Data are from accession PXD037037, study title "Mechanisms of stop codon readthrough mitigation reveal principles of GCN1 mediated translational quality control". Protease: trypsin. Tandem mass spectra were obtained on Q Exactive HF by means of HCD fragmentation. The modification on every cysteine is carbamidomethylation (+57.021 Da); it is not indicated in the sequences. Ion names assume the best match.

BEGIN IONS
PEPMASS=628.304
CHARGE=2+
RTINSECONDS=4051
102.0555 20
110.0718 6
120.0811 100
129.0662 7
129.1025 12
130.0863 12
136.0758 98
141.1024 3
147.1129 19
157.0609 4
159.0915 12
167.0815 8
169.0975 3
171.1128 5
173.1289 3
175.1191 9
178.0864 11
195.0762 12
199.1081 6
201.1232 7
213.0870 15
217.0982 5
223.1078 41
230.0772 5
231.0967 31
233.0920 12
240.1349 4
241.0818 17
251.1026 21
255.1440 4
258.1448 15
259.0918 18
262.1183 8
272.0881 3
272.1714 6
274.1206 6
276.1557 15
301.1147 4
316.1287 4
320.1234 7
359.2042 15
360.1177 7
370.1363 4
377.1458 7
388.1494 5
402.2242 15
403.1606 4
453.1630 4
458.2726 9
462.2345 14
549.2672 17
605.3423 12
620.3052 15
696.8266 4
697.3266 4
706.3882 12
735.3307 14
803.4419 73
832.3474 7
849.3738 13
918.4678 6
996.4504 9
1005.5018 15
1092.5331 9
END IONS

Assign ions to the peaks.
y1 175.1191 | y2 272.1714 | y3 359.2042 | y4 458.2726 | y5 605.3423 | y6 706.3882 | y7 803.4419 | y7++ 402.2242 | y8 918.4678 | y9 1005.5018 | y10 1092.5331 | b2 251.1026 | b4 453.1630 | y2-NH3 255.1440 | b2-H2O 233.0920 | b3-H2O 320.1234 | a2 223.1078 | internal-PT-CO 171.1128 | internal-PT 199.1081 | internal-DP 213.0870 | imm(F) 120.0811 | imm(Y) 136.0758

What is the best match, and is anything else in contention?
YSSDPTFVSPR 0.99
Probable co-eluting peptide: EEFNDASWEK/2 at m/z 627.77, with y1 147.1129 | b2 259.0918 | y2 276.1557 | y3 462.2345 | y4 549.2672 | y5 620.3052 | y6 735.3307 | y7 849.3738